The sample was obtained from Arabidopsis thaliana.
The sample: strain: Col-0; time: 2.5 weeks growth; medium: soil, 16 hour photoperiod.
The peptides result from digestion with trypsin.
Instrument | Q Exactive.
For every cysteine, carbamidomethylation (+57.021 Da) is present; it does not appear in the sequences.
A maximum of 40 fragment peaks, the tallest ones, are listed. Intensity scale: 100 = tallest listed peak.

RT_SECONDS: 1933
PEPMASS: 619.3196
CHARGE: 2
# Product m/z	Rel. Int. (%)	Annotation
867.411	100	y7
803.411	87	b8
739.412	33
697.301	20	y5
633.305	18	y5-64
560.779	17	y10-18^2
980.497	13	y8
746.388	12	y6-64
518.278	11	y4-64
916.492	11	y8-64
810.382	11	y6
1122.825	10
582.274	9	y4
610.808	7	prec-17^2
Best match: VGTLGLDM(ox)M(ox)LR, probability 0.99
Modified residues: oxidation on M8 and oxidation on M9 | Formula: C51H92N14O17S2 | Precursor error: +3.2 ppm | Matched intensity: 88% | Bonds covered: 6 of 10 | Precursor neutral mass: 1236.625 Da | Residues whose order the peaks leave open: V1-T3, M9-R11